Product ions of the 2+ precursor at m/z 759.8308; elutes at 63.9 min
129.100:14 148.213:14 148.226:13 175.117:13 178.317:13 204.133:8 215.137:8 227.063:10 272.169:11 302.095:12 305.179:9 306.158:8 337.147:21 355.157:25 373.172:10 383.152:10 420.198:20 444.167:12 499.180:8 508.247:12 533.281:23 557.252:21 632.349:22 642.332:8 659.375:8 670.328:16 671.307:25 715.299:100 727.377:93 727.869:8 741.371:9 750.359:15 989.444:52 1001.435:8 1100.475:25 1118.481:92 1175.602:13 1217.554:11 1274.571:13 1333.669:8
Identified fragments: 175.117 [y1+ +R], 306.158 [y2+ +M], 420.198 [y3+ +N], 533.281 [y4+ +I], 632.349 [y5+ +V], 989.444 [y7+ +C(+125.05)E], 1118.481 [y8+ +E], 1217.554 [y9+ +V], 1274.571 [y10+ +G], 302.095 [b3+ +EDG], 1100.475 [y8-H2O+], 227.063 [b2-H2O+], 383.152 [b4-H2O+]
Suggested sequence: EDGVEC(+125.05)EVINMR
How sure: near certain, 99%
Other contenders: n/a
Calculated mass: 1517.6490 Da; Mass error: -1.3 ppm; Bonds covered: 9 of 11; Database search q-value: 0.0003; Precursor neutral mass: 1517.647 Da; Residues the ladder does not order: E1-D2, C6-E7

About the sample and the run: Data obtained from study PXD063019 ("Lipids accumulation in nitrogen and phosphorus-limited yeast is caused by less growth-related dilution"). Species listed for the study: Yarrowia lipolytica and Rhodotorula toruloides. Experimental condition: strain: IFO0880; material: cells; method: label-free data-dependent acquisition, Orbitrap Fusion Lumos. For digestion, trypsin was used. The technique used to fragment the peptides was HCD.